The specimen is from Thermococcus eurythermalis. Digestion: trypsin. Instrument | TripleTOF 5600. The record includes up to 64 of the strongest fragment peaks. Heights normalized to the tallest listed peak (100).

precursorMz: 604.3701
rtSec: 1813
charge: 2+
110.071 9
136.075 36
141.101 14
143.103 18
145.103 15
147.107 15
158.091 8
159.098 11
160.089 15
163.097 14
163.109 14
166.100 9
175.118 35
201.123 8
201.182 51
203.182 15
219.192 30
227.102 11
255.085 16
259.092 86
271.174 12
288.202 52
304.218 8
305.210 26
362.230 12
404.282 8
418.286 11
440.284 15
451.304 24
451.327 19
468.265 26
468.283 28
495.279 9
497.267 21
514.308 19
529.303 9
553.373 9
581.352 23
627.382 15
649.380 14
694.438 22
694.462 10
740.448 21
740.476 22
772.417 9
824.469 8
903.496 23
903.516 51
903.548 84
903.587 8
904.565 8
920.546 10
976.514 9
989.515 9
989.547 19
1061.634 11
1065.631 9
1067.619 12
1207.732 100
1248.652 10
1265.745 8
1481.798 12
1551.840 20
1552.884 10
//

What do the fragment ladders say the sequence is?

The neutral mass is 1206.726 Da for the 2+ precursor at m/z 604.3701.

y fragments, read from the C-terminus, starting with one water and one proton (19.018):
y1 175.118: +156.100 = R
y2 288.202: +113.084 = L/I
y4 514.308: +226.106 = tentatively E + P, order unknown
y5 627.382: +113.074 = L/I
y6 740.476: +113.094 = L/I
MH+ minus the last y ion: 467.26 = Y with the terminal +304.21

b-ion ladder, read starting at the N-terminus, from a single proton (1.007):
b1 468.283: +467.276 = Y with the terminal +304.21
b2 581.352: +113.069 = L/I
b3 694.438: +113.086 = L/I
b5 920.546: +226.108 = tentatively E + P, order unknown
Between the last b ion and the whole peptide (MH+ - H2O): 269.18 = tentatively L/I + R, order unknown

Reading, N- to C-terminus: [iTRAQ8plex]-YLL[gap 226.108]LR (unresolved stretches are given as masses). Mass does not tell L from I, so L stands for either.

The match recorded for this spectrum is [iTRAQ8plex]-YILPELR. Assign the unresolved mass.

- PE: calculated 226.095, observed 226.108
Whole peptide: calculated 1206.728 Da, measured 1206.726.

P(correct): 0.98
Marked peaks:
136.075,Imm-Y
158.091,y1-17
175.118,y1
271.174,y2-17
288.202,y2
305.210,whole tag
362.230,y6-17(2+)
440.284,a1
468.283,b1
497.267,y4-17
514.308,y4
553.373,a2
581.352,b2
627.382,y5
694.438,b3
740.476,y6
920.546,b5
1207.732,precursor